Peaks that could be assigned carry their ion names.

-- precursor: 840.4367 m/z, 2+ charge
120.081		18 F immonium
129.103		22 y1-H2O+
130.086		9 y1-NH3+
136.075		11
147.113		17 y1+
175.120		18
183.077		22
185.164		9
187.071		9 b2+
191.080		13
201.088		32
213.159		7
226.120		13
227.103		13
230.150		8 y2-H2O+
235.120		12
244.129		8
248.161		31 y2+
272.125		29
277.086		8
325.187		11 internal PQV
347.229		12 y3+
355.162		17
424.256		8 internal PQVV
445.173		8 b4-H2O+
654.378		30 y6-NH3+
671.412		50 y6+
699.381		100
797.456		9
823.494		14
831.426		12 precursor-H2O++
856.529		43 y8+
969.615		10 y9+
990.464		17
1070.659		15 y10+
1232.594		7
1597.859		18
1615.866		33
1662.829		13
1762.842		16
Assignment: EGFEM[+15.9949]TIGKPQVVTK
Probability correct: 0.99
Not ruled out: none
Chemical formula: C74H122N18O24S | Calculated mass: 1678.8600 Da | Mass error: -0.7 ppm | Explained intensity: 42% | Backbone bonds with an ion: 8 of 14 | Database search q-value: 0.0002 | From protein: Large ribosomal subunit assembly factor BipA (typA, A0ABY3Z130) | Observed mass: 1678.859 Da

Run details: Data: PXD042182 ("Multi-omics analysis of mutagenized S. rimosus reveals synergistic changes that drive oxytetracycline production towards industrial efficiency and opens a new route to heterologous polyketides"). Biological source: Streptomyces rimosus subsp. rimosus. Experimental condition: material: cells. Digestion enzyme: trypsin. Measured on Q Exactive HF. These are deconvoluted peaks, so an ion of higher charge, the precursor included, can appear at its 1+ m/z.